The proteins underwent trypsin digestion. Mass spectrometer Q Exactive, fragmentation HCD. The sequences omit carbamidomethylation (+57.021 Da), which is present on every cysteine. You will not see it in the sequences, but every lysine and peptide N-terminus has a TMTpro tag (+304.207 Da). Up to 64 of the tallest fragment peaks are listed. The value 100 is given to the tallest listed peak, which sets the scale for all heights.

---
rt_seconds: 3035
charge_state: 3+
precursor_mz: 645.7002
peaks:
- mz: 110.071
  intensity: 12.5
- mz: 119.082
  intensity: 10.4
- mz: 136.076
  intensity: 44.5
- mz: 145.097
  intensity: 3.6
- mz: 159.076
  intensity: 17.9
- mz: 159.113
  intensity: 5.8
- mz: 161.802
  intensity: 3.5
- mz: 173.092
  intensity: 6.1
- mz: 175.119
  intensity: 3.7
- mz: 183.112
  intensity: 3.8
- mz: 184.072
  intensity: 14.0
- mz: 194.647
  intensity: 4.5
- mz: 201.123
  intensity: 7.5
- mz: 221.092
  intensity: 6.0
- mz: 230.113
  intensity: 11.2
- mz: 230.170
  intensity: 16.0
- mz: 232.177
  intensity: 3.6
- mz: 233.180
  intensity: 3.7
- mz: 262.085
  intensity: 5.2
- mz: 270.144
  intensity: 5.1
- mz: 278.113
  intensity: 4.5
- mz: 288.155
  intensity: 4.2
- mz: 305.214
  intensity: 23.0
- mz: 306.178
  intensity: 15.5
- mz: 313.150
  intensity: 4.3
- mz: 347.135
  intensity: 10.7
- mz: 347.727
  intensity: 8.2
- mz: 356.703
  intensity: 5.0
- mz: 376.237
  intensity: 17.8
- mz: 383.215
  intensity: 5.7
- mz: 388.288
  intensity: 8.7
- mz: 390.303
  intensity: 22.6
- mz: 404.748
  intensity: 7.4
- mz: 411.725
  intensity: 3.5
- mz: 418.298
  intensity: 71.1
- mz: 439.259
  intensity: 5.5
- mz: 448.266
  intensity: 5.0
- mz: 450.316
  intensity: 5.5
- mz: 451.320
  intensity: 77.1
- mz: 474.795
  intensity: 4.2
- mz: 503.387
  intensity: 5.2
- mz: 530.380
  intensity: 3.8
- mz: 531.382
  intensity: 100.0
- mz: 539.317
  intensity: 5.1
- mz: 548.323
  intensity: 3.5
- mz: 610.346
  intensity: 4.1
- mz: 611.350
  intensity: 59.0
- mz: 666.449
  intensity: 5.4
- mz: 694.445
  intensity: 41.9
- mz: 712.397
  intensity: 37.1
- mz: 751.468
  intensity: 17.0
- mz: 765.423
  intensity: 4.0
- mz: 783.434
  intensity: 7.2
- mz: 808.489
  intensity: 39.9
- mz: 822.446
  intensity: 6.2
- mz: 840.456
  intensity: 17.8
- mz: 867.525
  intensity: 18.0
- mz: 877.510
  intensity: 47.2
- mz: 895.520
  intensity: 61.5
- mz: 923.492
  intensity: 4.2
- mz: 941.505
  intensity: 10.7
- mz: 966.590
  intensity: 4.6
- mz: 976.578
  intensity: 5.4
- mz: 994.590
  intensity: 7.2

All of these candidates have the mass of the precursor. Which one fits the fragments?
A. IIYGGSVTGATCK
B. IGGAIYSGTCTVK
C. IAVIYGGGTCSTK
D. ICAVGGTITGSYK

Pick A, IIYGGSVTGATCK. Matched b and y ions by option: 15 for A, 2 for B, 2 for C and 2 for D.

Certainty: high, 99%
Fragment ions:
imm Y	136.076
int(AT-CO)	145.097
int(TG)	159.076
int(AT)	173.092
int(VT-H2O)	183.112
int(VT)	201.123
int(YG)	221.092
int(TGA)	230.113
int(TC)	262.085
int(SVT-H2O)	270.144
int(YGG)	278.113
int(SVT)	288.155
whole tag	305.214
y2 2+	306.178
y3 2+	356.703
y4-H2O 2+	383.215
a1	390.303
y5-H2O 2+	411.725
b1	418.298
y1	451.320
a2	503.387
b2	531.382
y2	611.350
a3	666.449
b3	694.445
y3	712.397
b4	751.468
y4-H2O	765.423
y4	783.434
b5	808.489
y5-H2O	822.446
y5	840.456
a6	867.525
b6-H2O	877.510
b6	895.520
y6-H2O	923.492
y6	941.505
a7	966.590
b7-H2O	976.578
b7	994.590